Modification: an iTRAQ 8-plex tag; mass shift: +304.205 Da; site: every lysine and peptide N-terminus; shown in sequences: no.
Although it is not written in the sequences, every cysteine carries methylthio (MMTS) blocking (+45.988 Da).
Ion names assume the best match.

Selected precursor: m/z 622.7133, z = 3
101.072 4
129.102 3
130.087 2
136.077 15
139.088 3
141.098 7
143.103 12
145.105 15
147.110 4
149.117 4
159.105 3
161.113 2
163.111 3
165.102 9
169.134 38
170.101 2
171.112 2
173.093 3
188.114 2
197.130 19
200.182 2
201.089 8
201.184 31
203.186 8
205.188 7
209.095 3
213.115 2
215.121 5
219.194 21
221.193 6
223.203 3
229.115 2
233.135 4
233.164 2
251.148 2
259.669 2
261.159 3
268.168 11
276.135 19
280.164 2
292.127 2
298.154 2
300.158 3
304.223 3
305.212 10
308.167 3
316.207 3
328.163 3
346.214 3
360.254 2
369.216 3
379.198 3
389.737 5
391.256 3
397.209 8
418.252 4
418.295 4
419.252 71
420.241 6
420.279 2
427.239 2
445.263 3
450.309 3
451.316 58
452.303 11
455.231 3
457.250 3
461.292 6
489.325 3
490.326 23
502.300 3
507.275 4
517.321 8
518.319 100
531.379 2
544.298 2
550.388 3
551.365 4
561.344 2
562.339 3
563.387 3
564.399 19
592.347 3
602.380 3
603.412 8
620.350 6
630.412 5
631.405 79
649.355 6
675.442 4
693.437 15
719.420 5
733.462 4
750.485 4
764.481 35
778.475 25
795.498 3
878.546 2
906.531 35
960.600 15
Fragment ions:
y1: 451.316
y2: 564.399
y3: 693.437
y4: 764.481
y6: 960.600
b1: 419.252
b2: 518.319
b3: 631.405
b4: 778.475
b5: 906.531
y3-H2O: 675.442
a1: 391.256
a2: 490.326
a3: 603.412
PV-CO internal: 169.134
VA internal: 171.112
PV internal: 197.130
IF-CO internal: 233.164
IF internal: 261.159
FQ internal: 276.135
PVAE internal: 397.209
cleaved tag: 305.212
Candidates, best first:
1. NVIFQPVAELK | near certain, 99%
PTMs: only the fixed ones
Calculated mass: 1865.1236 Da
Precursor mass error: -3.0 ppm
Matched intensity: 61%
Measured neutral mass: 1865.118 Da
Residues the ladder does not order: P6-V7

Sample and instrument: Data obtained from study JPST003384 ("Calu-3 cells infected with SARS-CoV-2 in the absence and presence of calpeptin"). Sample origin: Homo sapiens. The sample: strain: Calu-3; material: cells. The protease used was trypsin. Analysis was carried out on TripleTOF 5600.